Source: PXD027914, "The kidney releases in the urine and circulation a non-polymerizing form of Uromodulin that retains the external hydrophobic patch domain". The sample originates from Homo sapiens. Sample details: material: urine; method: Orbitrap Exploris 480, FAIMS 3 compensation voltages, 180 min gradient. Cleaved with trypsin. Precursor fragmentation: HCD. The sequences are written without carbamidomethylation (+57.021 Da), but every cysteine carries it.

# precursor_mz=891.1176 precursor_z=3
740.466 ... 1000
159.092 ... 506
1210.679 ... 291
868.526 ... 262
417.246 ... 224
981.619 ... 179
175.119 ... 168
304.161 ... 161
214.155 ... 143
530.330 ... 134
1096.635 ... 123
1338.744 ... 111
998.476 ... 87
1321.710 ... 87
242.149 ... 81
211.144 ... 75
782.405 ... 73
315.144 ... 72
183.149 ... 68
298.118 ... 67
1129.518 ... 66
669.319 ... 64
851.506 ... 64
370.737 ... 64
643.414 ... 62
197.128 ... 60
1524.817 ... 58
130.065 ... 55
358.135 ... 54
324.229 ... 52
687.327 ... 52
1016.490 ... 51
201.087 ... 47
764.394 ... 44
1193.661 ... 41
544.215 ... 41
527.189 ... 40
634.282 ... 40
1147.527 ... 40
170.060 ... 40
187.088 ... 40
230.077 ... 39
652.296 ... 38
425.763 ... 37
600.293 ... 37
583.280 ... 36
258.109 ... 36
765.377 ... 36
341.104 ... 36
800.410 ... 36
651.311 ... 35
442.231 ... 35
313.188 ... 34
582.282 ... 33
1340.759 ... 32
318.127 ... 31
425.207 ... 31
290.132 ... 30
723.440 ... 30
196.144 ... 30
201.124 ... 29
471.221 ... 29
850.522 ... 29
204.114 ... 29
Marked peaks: 175.119 [y1 +R], 304.161 [y2 +E], 417.246 [y3 +I], 530.330 [y4 +L], 643.414 [y5 +L], 740.466 [y6 +P], 370.737 [y6^2], 868.526 [y7 +Q], 981.619 [y8 +L], 1096.635 [y9 +D], 1210.679 [y10 +N], 1338.744 [y11 +Q], 1524.817 [y12 +W], 242.149 [b2 +QI], 313.188 [b3 +A], 442.231 [b4 +E], 600.293 [b6 +GT], 687.327 [b7 +S], 800.410 [b8 +I], 1016.490 [b10 +SE], 1147.527 [b11 +M], 723.440 [y6-NH3], 850.522 [y7-H2O], 851.506 [y7-NH3], 425.763 [y7-H2O^2], 1193.661 [y10-NH3], 1321.710 [y11-NH3], 425.207 [b4-NH3], 582.282 [b6-H2O], 669.319 [b7-H2O], 782.405 [b8-H2O], 998.476 [b10-H2O], 1129.518 [b11-H2O], 214.155 [a2], 183.149 [internal PL-CO], 201.087 [internal AE], 201.124 [internal SI], 211.144 [internal PL], 230.077 [internal ND], 258.109 [internal AEG], 290.132 [internal MW-CO], 315.144 [internal WQ], 318.127 [internal MW], 324.229 [internal PLL], 358.135 [internal QND], 471.221 [internal QNDL], 544.215 [internal WQND], 159.092 [imm(W)]
Likeliest peptide: QIAEGTSISEMWQNDLQPLLIER
Assignment confidence: firm
Close rivals: none in contention
Mods: none
Elemental formula: C116H187N31O39S
Error: -0.5 ppm
Share of listed intensity explained: 89%
Bond coverage: 19 of 22
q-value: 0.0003
Protein's organism: Homo sapiens
Neutral mass: 2670.331 Da
Order not fixed by the main ion series: Q1-I2, G5-T6, S9-E10